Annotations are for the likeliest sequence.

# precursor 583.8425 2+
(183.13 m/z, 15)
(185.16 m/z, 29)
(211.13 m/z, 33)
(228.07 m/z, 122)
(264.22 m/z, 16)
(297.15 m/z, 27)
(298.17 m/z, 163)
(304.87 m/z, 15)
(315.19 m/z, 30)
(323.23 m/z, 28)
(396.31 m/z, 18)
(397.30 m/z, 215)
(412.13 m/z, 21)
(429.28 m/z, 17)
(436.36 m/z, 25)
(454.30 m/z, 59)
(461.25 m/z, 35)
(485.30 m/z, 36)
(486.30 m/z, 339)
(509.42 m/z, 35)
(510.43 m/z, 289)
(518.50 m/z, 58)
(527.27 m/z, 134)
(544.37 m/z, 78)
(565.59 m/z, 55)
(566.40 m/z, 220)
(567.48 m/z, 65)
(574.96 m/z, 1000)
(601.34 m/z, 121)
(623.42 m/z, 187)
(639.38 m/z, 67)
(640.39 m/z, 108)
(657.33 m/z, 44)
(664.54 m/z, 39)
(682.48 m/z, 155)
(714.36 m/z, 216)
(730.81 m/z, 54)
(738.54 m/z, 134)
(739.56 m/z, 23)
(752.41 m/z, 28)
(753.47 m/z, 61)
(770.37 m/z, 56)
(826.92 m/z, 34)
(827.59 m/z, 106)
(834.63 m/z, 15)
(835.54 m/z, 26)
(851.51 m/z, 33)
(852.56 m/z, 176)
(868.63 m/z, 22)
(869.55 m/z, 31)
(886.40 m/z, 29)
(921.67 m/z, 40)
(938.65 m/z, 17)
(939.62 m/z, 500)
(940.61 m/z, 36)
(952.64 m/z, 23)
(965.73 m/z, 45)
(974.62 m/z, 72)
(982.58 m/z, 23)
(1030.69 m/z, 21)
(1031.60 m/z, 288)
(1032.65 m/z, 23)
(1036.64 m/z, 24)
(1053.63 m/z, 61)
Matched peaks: 574.96 (precursor-H2O++), 939.62 (y8+), 510.43 (y4+), 397.30 (y3+), 623.42 (y5+), 852.56 (y7+), 298.17 (b3-NH3+ or y2+), 738.54 (y6+), 527.27 (b5-NH3+), 228.07 (b2+), 640.39 (b6-NH3+), 544.37 (b5+), 639.38 (b6-H2O+), 753.47 (b7-NH3+), 1053.63 (y9+), 770.37 (b7+), 657.33 (b6+), 921.67 (y8-H2O+), 940.61 (y8+ iso1), 851.51 (b8-H2O+), 211.13 (b2-NH3+), 869.55 (b8+), 315.19 (b3+), 185.16 (y1+), 752.41 (b7-H2O+), 297.15 (b3-H2O+), 835.54 (y7-NH3+), 1036.64 (y9-NH3+), 982.58 (b9+), 739.56 (y6+ iso1), 412.13 (b4-NH3+), 429.28 (b4+), 834.63 (y7-H2O+)
Putative peptide: LNSNDILVLR[Label:13C(6)15N(4)]
ID confidence: 0.99
Alternative assignments: none
Modifications: a heavy SILAC label on R10
Molecular formula: C44[13C]6H89N11[15N]4O16
Theoretical neutral mass: 1165.6694 Da
Error: +0.9 ppm
Backbone bonds with an ion: 9 of 9
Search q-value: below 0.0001
From protein: Phage repressor (NWMN_1812, A0A0H3K9C9)
Position in protein: 148-157
Residues the ladder does not order: none

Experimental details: Organism(s): Staphylococcus aureus subsp. aureus str. Newman. The sample: strain: Newman; material: cells; medium: chemically defined medium without methionine; treatment: methionine addition after methionine deprivation; dose: 10 mM methionine. For digestion, trypsin was used. The fragment scans are low resolution (about ±0.5 m/z).